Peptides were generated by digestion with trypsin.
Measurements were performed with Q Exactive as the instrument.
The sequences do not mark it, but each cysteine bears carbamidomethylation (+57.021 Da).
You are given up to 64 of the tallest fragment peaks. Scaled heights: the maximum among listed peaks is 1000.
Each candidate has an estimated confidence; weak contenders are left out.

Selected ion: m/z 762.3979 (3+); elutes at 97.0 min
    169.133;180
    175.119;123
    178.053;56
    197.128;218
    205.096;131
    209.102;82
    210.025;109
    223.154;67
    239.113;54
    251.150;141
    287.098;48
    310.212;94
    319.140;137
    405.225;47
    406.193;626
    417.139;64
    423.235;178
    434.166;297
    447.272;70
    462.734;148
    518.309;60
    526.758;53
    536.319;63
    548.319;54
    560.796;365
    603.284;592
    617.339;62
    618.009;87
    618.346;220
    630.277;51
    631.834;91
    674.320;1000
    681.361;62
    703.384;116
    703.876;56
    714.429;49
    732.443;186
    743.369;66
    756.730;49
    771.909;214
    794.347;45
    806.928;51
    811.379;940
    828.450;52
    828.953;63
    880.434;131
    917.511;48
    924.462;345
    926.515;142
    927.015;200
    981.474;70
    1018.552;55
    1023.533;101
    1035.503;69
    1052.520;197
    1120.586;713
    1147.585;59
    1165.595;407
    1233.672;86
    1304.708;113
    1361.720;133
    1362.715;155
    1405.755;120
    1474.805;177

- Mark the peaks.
  175.119	y1+
603.284	y5+
674.320	y6+
811.379	y7+
406.193	y7++
924.462	y8+
462.734	y8++
1023.533	y9+
1120.586	y10+
560.796	y10++
1233.672	y11+
617.339	y11++
1304.708	y12+
1405.755	y13+
703.384	y13++
771.909	y14++
828.450	y15++
926.515	y17++
205.096	b2+
319.140	b3+
434.166	b4+
743.369	b7+
880.434	b8+
981.474	b9+
1052.520	b10+
526.758	b10++
1165.595	b11+
631.834	b12++
1361.720	b13+
681.361	b13++
1474.805	b14+
794.347	y7-NH3+
917.511	y17-H2O++
417.139	b4-NH3+
1147.585	b11-H2O+
756.730	precursor-NH3+++
169.133	internal PV-CO
197.128	internal PV
209.102	internal HA
223.154	internal LH-CO
239.113	internal HT
251.150	internal LH
287.098	internal GND
310.212	internal PVL
423.235	internal LHTA
447.272	internal PVLH
518.309	internal PVIHA
548.319	internal PVLHT
828.953	y15++ isotope
927.015	y17++ isotope
1362.715	b13+ isotope

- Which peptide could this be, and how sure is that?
    FGNDPVLHTALPVIHAGQNER (prob. 99%)

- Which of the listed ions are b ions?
  b2, b3, b4, b7, b8, b9, b10, b11, b12, b13 and b14.